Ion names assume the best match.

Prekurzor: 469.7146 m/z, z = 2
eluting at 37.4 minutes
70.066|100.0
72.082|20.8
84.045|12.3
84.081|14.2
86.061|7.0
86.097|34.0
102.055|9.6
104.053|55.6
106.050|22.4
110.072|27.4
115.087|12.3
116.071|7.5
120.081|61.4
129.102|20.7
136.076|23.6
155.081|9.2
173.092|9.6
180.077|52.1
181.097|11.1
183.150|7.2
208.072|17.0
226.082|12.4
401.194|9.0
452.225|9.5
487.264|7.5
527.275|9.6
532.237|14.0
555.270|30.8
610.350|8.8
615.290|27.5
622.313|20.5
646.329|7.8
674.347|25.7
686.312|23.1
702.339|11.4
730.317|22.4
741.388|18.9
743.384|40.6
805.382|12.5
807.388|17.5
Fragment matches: {"imm(P)": 70.066, "imm(M)": 104.053, "y1": 106.050, "imm(F)": 120.081, "b2-CH4SO": 181.097, "b3": 401.194, "b4": 532.237, "b6-CH4SO": 622.313, "b6": 686.312}
Peptide matches:
1. M(ox)PRMPGFS, probability 70%
2. MPRM(ox)PGFS, probability 25%
These differ only in where the modification sits.
Protein: Enamelin (ENAM, Q9NRM1)
Organism: Homo sapiens
Precursor neutral mass: 937.415 Da

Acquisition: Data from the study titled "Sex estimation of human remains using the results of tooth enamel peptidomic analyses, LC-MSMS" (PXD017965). The sample originates from Homo sapiens. Sample conditions: material: tooth enamel (archaeological remains). The spectra come from peptides that were not subjected to protease digestion. The mass spectrometer was Q Exactive.